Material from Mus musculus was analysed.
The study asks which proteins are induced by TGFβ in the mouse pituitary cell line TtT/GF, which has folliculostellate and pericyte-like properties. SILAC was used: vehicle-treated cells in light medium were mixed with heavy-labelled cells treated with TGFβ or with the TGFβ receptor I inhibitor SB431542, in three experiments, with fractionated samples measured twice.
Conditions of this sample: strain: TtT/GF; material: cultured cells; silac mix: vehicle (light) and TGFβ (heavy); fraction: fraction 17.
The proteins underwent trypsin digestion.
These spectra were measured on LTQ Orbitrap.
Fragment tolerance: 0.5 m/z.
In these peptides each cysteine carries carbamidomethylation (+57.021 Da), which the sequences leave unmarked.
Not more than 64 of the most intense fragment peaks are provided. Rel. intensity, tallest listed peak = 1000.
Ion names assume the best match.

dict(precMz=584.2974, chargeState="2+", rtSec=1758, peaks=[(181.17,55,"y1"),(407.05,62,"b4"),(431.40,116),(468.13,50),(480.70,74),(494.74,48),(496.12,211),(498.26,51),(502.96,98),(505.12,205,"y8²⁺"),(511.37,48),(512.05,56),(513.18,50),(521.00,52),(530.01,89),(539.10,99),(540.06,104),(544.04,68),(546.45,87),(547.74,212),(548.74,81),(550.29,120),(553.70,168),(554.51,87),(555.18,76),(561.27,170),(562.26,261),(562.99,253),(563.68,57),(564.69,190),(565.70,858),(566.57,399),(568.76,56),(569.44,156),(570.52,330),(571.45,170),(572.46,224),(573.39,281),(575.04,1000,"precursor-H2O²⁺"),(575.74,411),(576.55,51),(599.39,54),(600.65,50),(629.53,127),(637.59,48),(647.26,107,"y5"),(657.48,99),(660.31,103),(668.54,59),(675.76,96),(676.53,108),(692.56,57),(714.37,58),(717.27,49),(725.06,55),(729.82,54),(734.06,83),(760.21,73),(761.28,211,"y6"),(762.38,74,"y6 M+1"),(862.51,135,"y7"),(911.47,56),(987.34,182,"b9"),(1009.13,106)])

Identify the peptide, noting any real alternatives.
ASFTNSELHR(+6)
Probability: 0.99

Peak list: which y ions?
y1, y5, y6, y7 and y8.